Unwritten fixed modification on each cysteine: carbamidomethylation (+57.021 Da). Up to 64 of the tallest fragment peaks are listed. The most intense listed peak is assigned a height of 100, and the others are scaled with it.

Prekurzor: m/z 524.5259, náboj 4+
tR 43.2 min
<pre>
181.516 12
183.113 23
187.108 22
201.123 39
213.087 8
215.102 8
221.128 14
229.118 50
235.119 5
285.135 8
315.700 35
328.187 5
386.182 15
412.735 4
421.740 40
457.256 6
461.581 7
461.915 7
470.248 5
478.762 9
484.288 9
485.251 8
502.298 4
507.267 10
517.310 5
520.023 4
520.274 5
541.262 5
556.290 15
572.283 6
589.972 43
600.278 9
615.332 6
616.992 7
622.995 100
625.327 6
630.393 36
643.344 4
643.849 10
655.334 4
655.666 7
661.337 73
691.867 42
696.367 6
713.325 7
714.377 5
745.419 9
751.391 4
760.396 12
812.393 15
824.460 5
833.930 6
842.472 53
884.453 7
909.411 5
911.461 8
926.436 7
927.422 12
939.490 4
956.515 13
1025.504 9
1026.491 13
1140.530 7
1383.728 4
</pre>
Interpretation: LDVTFHPTEVNPDIRVDK
Probability: 99%
Not ruled out: none found
Mods: none | Chemical formula: C93H147N25O30 | Calculated mass: 2094.0746 Da | Error: -0.0 ppm | Intensity explained: 79% | Cleavages seen: 13 of 17 | Protein match: Uncharacterized protein (CHLRE_01g025400v5, A0A2K3E6E5) | Location: 4380-4397 | Measured neutral mass: 2094.074 Da | Residues whose order the peaks leave open: E9-V10, R15-K18
Identified fragments:
  187.108 int. DV-CO
  201.123 a2
  213.087 int. PD
  215.102 int. DV
  229.118 b2
  235.119 int. HP
  285.135 int. FH
  315.700 y5²⁺
  328.187 b3
  386.182 int. TFH
  412.735 y7-H2O²⁺
  421.740 y7²⁺
  461.581 y12³⁺
  461.915 y12³⁺ M+1
  470.248 y8-NH3²⁺
  478.762 y8²⁺
  484.288 int. DIRV
  485.251 int. VTFH
  507.267 y13³⁺
  517.310 y4
  520.023 precursor-H2O⁴⁺
  520.274 precursor-NH3⁴⁺
  541.262 int. PTEVN
  556.290 y14³⁺
  589.972 y15³⁺
  622.995 y16³⁺
  630.393 y5
  643.344 y11²⁺
  661.337 y17³⁺
  691.867 y12²⁺
  696.367 int. PDIRVD
  745.419 y6
  751.391 y13-H2O²⁺
  760.396 y13²⁺
  824.460 y7-H2O
  833.930 y14²⁺
  842.472 y7
  884.453 y15²⁺
  911.461 b8
  939.490 y8-NH3
  956.515 y8

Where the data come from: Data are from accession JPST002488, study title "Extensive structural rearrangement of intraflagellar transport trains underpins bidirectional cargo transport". Sample origin: Chlamydomonas reinhardtii. The proteins were cleaved with trypsin. The experiment used Orbitrap Eclipse as its mass spectrometer.